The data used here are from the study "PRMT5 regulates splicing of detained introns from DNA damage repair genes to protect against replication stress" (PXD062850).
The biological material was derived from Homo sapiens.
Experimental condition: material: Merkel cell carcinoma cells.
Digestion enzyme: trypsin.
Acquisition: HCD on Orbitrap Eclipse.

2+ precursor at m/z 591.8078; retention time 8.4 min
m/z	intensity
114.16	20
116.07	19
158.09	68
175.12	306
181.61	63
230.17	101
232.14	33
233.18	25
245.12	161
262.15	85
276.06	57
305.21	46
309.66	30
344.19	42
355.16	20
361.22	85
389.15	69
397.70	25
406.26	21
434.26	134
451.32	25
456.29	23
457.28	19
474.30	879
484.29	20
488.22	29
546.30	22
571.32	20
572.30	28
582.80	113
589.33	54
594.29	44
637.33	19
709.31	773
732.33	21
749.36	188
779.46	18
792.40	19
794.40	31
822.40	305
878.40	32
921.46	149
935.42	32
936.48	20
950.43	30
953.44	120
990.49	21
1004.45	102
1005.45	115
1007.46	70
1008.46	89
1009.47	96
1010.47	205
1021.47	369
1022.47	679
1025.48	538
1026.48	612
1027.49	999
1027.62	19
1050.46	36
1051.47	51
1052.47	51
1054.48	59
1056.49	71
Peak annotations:
158.09 → y1-NH3
175.12 → y1
245.12 → y2-NH3
262.15 → y2
276.06 → int C(+57.02)D
305.21 → cleaved tag
344.19 → y3-NH3
361.22 → y3
389.15 → int C(+57.02)DI
406.26 → a1
434.26 → b1
456.29 → y4-H2O
457.28 → y4-NH3
474.30 → y4
488.22 → int C(+57.02)DIV
571.32 → y5-H2O
572.30 → y5-NH3
582.80 → precursor-H2O^2
589.33 → y5
594.29 → b2
709.31 → b3
732.33 → y6-NH3
749.36 → y6
794.40 → a4
822.40 → b4
921.46 → b5
990.49 → b6-H2O
Possible sequences:
  (+304.21)-EC(+57.02)DIVSR [0.99]
Mods: a TMTpro tag on the N-terminus and carbamidomethylation on C2 | Calculated mass: 1181.6035 Da | Intensity explained: 44% | Cleavages seen: 6 of 6 | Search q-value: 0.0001 | Neutral mass: 1181.601 Da